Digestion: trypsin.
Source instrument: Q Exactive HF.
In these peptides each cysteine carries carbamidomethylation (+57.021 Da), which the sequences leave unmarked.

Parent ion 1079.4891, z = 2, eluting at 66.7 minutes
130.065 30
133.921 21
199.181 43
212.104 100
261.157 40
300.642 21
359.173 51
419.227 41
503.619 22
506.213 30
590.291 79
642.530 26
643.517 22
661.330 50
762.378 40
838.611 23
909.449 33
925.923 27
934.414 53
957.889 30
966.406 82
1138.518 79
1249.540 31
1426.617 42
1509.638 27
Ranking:
- IIPNFM(+15.99)CQGGDFTAGNGTGGK | 0.90
PTMs: oxidation on M6 | Elemental formula: C91H140N26O31S2 | Matched intensity: 82% | Residues the ladder does not order: P3-M6, C7-Q8, G9-D11, G15-N16, G17-T18, G19-K21
Peak assignments:
130.065 30 unknown
133.921 21 unknown
199.181 43 a2
212.104 100 int(PN)
261.157 40 y3
300.642 21 unknown
359.173 51 int(PNF)
419.227 41 y5
503.619 22 unknown
506.213 30 int(PNFM(+15.99))
590.291 79 y7
642.530 26 unknown
643.517 22 unknown
661.330 50 y8
762.378 40 y9
838.611 23 unknown
909.449 33 y10
925.923 27 unknown
934.414 53 y19-CH4SO++
957.889 30 y19-NH3++
966.406 82 y19++
1138.518 79 y13
1249.540 31 b11
1426.617 42 y15
1509.638 27 y16-CH4SO